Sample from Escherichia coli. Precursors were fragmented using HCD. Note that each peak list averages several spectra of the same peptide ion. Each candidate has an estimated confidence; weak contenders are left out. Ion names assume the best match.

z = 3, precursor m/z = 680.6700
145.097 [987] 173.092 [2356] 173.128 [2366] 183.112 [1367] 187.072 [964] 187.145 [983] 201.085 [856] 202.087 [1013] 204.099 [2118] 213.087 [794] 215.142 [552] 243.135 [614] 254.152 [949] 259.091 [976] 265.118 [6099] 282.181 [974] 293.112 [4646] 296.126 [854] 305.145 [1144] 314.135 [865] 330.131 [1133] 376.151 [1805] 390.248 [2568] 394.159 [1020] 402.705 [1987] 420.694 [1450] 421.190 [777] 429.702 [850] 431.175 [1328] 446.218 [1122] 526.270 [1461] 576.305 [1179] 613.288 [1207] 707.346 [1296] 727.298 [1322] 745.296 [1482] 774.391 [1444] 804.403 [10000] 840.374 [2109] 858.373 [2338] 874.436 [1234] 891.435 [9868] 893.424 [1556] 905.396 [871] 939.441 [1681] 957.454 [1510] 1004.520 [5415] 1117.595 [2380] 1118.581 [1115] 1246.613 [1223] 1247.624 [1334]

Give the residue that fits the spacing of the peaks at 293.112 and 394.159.
The residue mass of threonine (T) is 101.048, which matches the gap of 101.047.

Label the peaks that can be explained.
y3 +KSR (390.248), y5 +AD (576.305), y6 +M (707.346), y7 +P (804.403), y7^2+ (402.705), y8 +S (891.435), y8^2+ (446.218), y9 +L (1004.520), y10 +L (1117.595), y11 +E (1246.613), y14^2+ +TAE (774.391), y16^2+ +TV (874.436), b2 +YE (293.112), b3 +T (394.159), b3-H2O (376.151), b8-H2O (905.396), a2 (265.118), int TA-CO (145.097), int TA (173.092), int AD (187.072), int AE (201.085), int EL-CO (215.142), int EL (243.135), int EE (259.091), int AEE (330.131), int TAEE (431.175), y10 isotope (1118.581), y11 isotope (1247.624)

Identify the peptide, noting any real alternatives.
#1 YETVTAEELLSPMADKSR, probability 0.99

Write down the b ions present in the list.
b2 and b3.

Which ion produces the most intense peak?
At m/z 804.403 the ion is y7, which denotes the last 7 residues (PMADKSR), charge 1+.